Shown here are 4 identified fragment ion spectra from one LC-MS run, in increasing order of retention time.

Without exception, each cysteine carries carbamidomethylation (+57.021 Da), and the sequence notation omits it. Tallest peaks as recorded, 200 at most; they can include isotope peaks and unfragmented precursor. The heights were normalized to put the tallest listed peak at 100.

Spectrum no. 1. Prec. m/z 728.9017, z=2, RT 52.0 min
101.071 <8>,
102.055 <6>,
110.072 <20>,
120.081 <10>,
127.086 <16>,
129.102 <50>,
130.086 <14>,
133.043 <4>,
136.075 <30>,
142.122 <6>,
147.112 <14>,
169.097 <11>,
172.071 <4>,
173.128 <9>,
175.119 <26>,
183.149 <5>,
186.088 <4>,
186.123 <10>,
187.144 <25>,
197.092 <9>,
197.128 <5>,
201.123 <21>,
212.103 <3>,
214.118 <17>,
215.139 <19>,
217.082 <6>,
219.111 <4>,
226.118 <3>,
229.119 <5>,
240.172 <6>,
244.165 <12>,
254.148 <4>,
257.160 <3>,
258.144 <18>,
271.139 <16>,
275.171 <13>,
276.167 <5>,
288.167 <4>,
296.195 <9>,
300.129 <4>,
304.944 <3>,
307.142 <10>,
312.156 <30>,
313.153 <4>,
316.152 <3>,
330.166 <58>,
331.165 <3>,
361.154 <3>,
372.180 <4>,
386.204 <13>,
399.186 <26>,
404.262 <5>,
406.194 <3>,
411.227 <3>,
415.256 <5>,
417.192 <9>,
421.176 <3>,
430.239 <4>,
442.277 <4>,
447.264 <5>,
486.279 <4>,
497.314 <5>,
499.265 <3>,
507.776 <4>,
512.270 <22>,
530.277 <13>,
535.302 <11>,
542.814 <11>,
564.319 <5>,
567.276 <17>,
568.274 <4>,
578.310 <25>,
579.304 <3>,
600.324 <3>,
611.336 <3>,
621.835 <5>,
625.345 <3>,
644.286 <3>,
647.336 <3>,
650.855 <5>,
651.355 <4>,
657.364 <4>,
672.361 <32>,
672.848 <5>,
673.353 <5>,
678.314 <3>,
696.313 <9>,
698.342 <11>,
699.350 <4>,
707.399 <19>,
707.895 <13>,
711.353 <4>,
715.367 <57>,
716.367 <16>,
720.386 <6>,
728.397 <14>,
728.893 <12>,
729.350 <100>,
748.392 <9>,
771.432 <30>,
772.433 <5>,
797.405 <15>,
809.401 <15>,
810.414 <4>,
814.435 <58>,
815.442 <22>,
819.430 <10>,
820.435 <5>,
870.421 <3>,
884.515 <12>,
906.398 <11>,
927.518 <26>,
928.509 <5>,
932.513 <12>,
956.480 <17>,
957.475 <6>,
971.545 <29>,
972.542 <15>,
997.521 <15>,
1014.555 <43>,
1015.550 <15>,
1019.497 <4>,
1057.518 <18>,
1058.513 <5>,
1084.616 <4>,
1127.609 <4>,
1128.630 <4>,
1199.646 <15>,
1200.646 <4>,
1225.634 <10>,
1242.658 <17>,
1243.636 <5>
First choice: ITDLSIVHMK[+43.0058]TR (0.90)
Formula: C62H109N19O19S; Precursor error: +1.4 ppm; Backbone bonds with an ion: 11 of 11; Protein: VWFA domain-containing protein (DPMN_143807, A0A9D4JKC9); Position in protein: 735-746
Assigned peaks:
110.072	H immonium
173.128	int(LS-CO)
175.119	y1
187.144	a2
197.128	b2-H2O
201.123	int(LS)
215.139	b2
217.082	int(TD)
229.119	int(DL)
276.167	y2
312.156	b3-H2O
316.152	int(DLS)
330.166	b3
430.239	y3-NH3
447.264	y3
499.265	y8-NH3 2+
507.776	y8 2+
512.270	b5-H2O
530.277	b5
564.319	y9 2+
578.310	y4
621.835	y10 2+
625.345	b6-H2O
672.361	y11 2+
698.342	y5-NH3
699.350	y5-NH3 iso1
715.367	y5
716.367	y5 iso1
720.386	p-NH3 2+
797.405	y6-NH3
814.435	y6
815.442	y6 iso1
927.518	y7
997.521	y8-NH3
1014.555	y8
1015.550	y8 iso1
1225.634	y10-NH3
1242.658	y10

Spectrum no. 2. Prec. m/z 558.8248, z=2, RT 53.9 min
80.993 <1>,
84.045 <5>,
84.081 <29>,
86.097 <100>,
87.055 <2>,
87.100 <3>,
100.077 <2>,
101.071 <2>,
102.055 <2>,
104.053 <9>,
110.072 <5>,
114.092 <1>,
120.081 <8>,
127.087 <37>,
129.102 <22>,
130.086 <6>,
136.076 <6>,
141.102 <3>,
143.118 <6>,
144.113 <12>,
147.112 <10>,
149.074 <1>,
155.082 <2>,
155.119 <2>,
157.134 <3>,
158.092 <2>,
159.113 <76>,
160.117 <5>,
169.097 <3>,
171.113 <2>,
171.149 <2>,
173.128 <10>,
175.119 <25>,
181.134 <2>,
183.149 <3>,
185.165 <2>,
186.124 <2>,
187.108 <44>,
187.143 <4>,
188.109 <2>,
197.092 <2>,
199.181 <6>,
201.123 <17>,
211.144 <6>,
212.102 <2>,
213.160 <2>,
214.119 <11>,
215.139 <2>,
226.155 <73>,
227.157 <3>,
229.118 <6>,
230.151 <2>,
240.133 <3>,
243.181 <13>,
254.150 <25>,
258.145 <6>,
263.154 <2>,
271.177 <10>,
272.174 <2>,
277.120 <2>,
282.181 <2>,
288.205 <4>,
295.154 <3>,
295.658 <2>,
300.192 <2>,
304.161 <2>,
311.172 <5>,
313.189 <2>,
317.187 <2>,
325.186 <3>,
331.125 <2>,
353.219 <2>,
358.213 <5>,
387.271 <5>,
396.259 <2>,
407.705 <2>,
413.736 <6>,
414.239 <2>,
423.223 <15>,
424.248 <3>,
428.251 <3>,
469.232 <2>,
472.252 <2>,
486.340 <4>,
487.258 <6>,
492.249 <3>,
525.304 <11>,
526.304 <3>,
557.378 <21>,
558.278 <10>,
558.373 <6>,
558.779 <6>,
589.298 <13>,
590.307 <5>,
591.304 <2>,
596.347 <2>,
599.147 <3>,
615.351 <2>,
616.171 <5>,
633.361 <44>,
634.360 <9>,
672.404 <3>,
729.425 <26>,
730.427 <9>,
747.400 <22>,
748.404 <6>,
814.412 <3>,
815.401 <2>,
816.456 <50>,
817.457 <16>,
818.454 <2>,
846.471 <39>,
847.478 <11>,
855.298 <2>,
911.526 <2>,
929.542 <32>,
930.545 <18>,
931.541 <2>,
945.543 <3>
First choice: SVLSGDAVVIR picked at isotope +1 (0.99)
Formula: C48H86N14O16; Backbone bonds with an ion: 8 of 10; Protein: Staphylococcal nuclease domain-containing protein 1 (DPMN_051193, A0A9D4CJC2); Position in protein: 14-24
Assigned peaks:
86.097	L/I immonium
87.100	L/I immonium iso1
158.092	y1-NH3
159.113	a2
160.117	a2 iso1
169.097	b2-H2O
175.119	y1
187.108	b2
188.109	b2 iso1
240.133	int(LSG-H2O)
258.145	int(LSG)
271.177	y2-NH3
282.181	b3-H2O
288.205	y2
300.192	b3
331.125	int(SGDA)
387.271	y3
486.340	y4
672.404	y6
729.425	y7
730.427	y7 iso1
816.456	y8
817.457	y8 iso1
818.454	y8 iso2
911.526	y9-H2O
929.542	y9
930.545	y9 iso1
931.541	y9 iso2

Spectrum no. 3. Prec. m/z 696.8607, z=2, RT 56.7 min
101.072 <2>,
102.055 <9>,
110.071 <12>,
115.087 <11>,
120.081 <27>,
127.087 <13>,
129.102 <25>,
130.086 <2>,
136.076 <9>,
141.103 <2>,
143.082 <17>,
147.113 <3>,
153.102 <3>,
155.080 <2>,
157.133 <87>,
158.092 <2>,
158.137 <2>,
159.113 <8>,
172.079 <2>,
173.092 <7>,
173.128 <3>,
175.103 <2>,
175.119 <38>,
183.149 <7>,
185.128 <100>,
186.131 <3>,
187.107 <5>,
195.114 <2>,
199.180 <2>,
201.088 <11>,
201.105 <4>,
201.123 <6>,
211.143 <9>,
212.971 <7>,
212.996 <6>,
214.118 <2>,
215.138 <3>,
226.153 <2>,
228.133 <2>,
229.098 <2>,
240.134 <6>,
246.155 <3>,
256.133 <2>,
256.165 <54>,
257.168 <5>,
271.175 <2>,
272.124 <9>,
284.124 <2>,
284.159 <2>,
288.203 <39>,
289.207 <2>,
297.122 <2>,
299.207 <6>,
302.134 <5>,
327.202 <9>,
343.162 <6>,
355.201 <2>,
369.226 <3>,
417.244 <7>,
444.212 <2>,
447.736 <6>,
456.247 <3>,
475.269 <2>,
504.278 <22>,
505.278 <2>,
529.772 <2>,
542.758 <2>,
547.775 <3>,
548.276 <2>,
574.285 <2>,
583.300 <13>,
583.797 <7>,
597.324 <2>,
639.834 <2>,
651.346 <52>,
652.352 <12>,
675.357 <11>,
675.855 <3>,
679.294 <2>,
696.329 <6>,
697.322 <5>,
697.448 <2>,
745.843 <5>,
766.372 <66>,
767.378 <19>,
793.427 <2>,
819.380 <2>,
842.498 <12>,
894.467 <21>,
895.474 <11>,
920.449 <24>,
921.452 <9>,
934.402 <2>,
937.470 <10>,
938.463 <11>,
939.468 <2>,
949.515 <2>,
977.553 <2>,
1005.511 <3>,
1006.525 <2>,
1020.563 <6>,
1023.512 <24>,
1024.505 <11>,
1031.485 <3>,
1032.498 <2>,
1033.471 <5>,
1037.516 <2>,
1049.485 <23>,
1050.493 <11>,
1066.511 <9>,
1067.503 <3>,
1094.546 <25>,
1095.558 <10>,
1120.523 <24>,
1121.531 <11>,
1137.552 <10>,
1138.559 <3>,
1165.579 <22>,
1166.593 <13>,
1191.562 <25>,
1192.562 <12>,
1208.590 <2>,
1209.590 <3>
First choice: ALAAEK[+43.0058]DFSEIR (0.90)
Formula: C60H97N17O21; Precursor error: +1.7 ppm; Backbone bonds with an ion: 10 of 11
Assigned peaks:
102.055	E immonium
115.087	int(AA-CO)
120.081	F immonium
143.082	int(AA)
157.133	a2
158.092	y1-NH3
158.137	a2 iso1
173.092	int(AE-CO)
175.119	y1
185.128	b2
186.131	b2 iso1
201.088	int(AE)
256.165	b3
257.168	b3 iso1
271.175	y2-NH3
272.124	int(AAE)
288.203	y2
289.207	y2 iso1
299.207	a4
327.202	b4
417.244	y3
456.247	b5
504.278	y4
505.278	y4 iso1
651.346	y5
652.352	y5 iso1
766.372	y6
767.378	y6 iso1
920.449	y7-NH3
921.452	y7-NH3 iso1
937.470	y7
1049.485	y8-NH3
1050.493	y8-NH3 iso1
1066.511	y8
1120.523	y9-NH3
1121.531	y9-NH3 iso1
1137.552	y9
1138.559	y9 iso1
1191.562	y10-NH3
1192.562	y10-NH3 iso1
1208.590	y10
1209.590	y10 iso1

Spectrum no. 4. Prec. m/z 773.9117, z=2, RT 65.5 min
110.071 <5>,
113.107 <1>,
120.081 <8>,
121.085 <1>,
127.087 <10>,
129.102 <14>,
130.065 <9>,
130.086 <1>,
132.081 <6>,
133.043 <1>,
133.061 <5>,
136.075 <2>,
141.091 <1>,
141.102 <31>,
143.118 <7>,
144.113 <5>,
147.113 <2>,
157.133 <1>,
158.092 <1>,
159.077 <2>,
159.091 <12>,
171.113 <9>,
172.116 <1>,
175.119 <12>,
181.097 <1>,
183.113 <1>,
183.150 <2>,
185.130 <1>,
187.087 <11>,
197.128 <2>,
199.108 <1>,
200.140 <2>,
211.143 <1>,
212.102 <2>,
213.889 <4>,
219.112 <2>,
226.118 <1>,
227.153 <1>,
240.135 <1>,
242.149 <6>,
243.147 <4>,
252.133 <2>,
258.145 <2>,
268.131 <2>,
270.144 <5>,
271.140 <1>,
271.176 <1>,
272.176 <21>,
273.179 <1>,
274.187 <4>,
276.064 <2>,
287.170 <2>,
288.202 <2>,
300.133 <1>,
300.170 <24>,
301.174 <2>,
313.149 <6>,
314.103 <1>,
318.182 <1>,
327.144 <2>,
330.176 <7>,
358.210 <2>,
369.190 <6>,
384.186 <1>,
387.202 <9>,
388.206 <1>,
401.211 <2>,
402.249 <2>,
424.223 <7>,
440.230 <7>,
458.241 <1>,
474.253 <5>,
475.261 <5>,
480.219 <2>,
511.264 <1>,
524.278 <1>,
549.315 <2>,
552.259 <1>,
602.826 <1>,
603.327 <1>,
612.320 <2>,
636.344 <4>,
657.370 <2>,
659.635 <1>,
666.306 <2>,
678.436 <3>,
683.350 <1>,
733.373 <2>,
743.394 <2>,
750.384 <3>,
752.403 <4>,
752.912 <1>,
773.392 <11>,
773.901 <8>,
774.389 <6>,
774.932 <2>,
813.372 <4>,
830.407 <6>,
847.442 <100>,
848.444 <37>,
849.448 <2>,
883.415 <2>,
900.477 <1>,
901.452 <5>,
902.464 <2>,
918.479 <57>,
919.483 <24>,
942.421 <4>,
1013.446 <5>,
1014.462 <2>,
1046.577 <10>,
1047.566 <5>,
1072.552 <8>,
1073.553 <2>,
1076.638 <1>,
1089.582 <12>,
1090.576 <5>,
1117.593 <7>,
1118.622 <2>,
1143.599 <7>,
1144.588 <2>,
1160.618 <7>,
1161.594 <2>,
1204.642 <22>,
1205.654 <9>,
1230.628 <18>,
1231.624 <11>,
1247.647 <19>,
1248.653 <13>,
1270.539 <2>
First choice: LWSAK[+43.0058]APNSFNLR (0.90)
Formula: C70H107N21O19; Precursor error: +2.3 ppm; Backbone bonds with an ion: 11 of 12
Assigned peaks:
120.081	F immonium
121.085	F immonium iso1
158.092	y1-NH3
159.077	int(SA)
159.091	W immonium
175.119	y1
212.102	int(PN)
243.147	int(AK[+43.0058])
271.176	y2-NH3
272.176	a2
273.179	a2 iso1
288.202	y2
300.170	b2
301.174	b2 iso1
330.176	int(SAK[+43.0058])
369.190	b3-H2O
387.202	b3
388.206	b3 iso1
401.211	int(SAK[+43.0058]A)
402.249	y3
424.223	y7 2+
440.230	b4-H2O
458.241	b4
549.315	y4
612.320	b5-NH3
636.344	y5
683.350	b6-NH3
750.384	y6
830.407	y7-NH3
847.442	y7
848.444	y7 iso1
849.448	y7 iso2
900.477	y8-H2O
901.452	y8-NH3
918.479	y8
919.483	y8 iso1
1072.552	y9-NH3
1073.553	y9-NH3 iso1
1089.582	y9
1090.576	y9 iso1
1143.599	y10-NH3
1160.618	y10
1230.628	y11-NH3
1231.624	y11-NH3 iso1
1247.647	y11
1248.653	y11 iso1

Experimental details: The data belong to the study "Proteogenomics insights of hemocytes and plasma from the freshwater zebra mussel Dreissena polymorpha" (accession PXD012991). organism=Dreissena polymorpha. Proteins run briefly into SDS-PAGE, excised as a single band, trypsin digested; peptides analysed by LC-MS/MS on a Q Exactive HF. Digestion protease: trypsin.